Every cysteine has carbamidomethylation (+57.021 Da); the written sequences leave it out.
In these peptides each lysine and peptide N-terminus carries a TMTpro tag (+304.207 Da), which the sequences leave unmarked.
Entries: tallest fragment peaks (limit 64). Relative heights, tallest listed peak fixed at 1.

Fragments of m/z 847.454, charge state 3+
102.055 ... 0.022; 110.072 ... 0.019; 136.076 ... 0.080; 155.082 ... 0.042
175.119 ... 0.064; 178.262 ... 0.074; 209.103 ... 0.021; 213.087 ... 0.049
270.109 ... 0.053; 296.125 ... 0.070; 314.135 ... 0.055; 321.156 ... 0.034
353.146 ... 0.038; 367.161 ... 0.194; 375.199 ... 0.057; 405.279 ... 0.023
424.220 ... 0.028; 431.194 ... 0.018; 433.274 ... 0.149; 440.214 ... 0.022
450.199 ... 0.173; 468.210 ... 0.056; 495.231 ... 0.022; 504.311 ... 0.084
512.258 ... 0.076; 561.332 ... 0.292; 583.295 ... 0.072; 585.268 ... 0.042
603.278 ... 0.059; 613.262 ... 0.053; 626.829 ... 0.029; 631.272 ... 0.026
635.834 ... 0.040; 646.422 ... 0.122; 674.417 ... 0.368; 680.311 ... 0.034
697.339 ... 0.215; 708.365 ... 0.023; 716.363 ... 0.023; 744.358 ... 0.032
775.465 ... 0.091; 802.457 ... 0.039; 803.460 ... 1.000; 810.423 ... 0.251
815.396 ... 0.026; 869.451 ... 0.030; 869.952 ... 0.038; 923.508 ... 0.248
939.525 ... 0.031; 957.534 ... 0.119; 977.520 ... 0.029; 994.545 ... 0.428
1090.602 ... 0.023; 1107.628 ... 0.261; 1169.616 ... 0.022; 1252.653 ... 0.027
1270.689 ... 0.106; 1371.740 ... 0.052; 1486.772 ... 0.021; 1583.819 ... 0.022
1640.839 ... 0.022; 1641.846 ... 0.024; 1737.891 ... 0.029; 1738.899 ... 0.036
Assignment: QAGIEPGPDTYLALLNAHAER - 0.99
Modifications: only the fixed ones
Calculated mass: 2539.3355 Da
Share of listed intensity explained: 87%
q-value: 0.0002
Protein match: Leucine-rich PPR motif-containing protein, mitochondrial (Lrpprc, Q6PB66)
Precursor neutral mass: 2539.340 Da
Annotation:
175.119,y1
375.199,y3
512.258,y4
583.295,y5
697.339,y6
810.423,y7
923.508,y8
994.545,y9
1107.628,y10
1270.689,y11
1371.740,y12
1486.772,y13
1583.819,y14
1640.839,y15
1737.891,y16
869.451,y16(2+)
433.274,b1
504.311,b2
561.332,b3
674.417,b4
803.460,b5
957.534,b7
1169.616,b9
495.231,y4-NH3
680.311,y6-NH3
977.520,y9-NH3
1090.602,y10-NH3
939.525,b7-H2O
1252.653,b10-H2O
405.279,a1
646.422,a4
775.465,a5
155.082,internal-PG
209.103,internal-AH
213.087,internal-PD
270.109,internal-GPD
296.125,internal-PDT-H2O
314.135,internal-PDT
367.161,internal-PGPD
468.210,internal-PGPDT
631.272,internal-PGPDTY
102.055,imm. E
110.072,imm. H
136.076,imm. Y
869.952,y16(2+) isotope
1641.846,y15 isotope
1738.899,y16 isotope

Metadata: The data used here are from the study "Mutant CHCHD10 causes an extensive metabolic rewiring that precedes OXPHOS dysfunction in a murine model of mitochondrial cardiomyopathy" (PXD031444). Biological source: Mus musculus. Experimental condition: material: heart. The protease here was trypsin. Mass spectrometer Orbitrap Fusion Lumos, fragmentation HCD.